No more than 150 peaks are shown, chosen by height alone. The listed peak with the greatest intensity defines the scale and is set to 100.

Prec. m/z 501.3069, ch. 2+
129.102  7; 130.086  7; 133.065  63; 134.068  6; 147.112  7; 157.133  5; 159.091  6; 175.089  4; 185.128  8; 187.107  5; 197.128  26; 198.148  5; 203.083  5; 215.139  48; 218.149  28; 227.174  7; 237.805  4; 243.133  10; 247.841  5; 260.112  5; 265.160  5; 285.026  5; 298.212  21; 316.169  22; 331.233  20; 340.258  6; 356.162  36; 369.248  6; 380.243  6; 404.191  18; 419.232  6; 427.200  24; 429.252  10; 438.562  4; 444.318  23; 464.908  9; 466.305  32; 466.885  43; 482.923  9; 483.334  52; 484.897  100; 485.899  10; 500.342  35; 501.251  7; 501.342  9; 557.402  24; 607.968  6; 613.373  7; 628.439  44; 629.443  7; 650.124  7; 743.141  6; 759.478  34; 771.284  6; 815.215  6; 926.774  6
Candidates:
#1 ELMALLIAK	99%
Mods: none | Chemical formula: C46H84N10O12S | Theoretical neutral mass: 1000.5991 Da | Intensity explained: 41% | Bonds covered: 7 of 8 | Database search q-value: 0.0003 | Protein's organism: Candidatus Thiodictyon
Peak labels: y1-H2O (129.102), y1-NH3 (130.086), y1 (147.112), a2 (215.139), y2 (218.149), b2 (243.133), ALL internal (298.212), LMA internal (316.169), y3 (331.233), LLI internal (340.258), b3-H2O (356.162), y7++ (380.243), b4-H2O (427.200), LMAL internal (429.252), y4 (444.318), y5 (557.402), y6 (628.439), y6 13C (629.443), y7 (759.478)

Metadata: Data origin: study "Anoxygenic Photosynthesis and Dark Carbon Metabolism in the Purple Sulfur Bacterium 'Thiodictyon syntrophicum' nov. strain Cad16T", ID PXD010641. Organism of origin: Candidatus Thiodictyon syntrophicum str. Cad16. The sample: strain: Cad16T; genome: GCA_002813775.1; material: cells from in situ dialysis bag culture; medium: autotrophic Pfennig's medium II; setting: Lake Cadagno chemocline, in situ. Proteins were subjected to digestion with trypsin. Precursors were fragmented using HCD; instrument: Q Exactive.